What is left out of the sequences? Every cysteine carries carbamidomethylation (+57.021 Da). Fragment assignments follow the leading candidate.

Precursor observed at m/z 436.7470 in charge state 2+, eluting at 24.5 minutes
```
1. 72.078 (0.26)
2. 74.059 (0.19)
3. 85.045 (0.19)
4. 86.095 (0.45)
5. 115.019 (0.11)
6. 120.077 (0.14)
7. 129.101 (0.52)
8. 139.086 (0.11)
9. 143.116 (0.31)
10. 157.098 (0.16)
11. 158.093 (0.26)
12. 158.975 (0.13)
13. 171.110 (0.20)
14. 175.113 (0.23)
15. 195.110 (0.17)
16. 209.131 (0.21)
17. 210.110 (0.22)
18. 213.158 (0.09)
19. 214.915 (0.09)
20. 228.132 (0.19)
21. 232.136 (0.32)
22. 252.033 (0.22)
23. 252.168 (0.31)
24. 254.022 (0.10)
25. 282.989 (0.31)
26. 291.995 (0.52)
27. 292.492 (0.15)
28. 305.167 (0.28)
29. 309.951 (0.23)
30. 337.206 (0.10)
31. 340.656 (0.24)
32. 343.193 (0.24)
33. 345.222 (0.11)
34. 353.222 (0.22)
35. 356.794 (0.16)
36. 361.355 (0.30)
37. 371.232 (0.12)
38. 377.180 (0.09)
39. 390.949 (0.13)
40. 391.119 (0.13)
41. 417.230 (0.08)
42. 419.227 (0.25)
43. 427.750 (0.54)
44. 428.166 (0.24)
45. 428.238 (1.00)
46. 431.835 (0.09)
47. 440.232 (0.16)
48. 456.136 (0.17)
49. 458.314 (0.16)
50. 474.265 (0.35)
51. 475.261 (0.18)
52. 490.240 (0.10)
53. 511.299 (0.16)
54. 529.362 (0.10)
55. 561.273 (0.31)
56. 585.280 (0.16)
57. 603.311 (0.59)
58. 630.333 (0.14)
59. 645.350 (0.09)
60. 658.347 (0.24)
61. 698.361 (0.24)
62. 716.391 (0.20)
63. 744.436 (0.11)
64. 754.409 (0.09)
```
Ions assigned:
ion	m/z
y3	345.22
y4	474.27
y5	603.31
y6	716.39
b1	157.10
b6	698.36
y1-NH3	158.09
b2-H2O	252.17
a1	129.10
a3	371.23
p-NH3++	428.24
Imm-V	72.08
Imm-L/I	86.10
Plausible peptides:
1. (+27.99)-KLEEAVR (confidence 90%)
Modifications: formylation on the N-terminus
Formula: C37H65N11O13
Intensity explained: 32%
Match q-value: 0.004
Neutral mass: 871.479 Da
Residues the ladder does not order: A5-V6

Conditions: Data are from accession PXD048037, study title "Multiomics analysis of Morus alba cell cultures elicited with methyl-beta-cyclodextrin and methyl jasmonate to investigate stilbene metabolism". Species sampled: Morus alba. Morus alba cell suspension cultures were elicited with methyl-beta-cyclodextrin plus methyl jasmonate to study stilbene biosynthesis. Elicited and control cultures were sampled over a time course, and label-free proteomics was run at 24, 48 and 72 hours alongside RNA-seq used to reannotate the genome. Enzyme used for proteolysis: trypsin. MS2 spectra: CID, acquired on 6550 iFunnel Q-TOF LC/MS.